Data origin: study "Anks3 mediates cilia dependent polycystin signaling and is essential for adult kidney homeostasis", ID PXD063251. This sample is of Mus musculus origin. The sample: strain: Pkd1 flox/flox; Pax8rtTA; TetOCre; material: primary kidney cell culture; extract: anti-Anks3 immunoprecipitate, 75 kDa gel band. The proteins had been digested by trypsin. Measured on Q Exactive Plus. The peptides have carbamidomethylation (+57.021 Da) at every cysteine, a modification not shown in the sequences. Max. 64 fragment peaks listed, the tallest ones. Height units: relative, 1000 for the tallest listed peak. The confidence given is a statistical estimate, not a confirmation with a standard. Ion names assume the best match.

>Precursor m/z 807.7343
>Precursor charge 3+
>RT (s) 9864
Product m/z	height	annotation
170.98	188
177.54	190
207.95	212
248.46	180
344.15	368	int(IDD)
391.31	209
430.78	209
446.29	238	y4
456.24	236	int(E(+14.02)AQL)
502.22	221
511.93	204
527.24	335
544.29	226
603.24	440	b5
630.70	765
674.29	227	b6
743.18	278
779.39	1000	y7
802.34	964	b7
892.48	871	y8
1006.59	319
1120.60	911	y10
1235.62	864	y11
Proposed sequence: CTPTE(+14.02)AQLSAIDDLIDSMSLVK (0.35)
Neutral mass: 2420.181 Da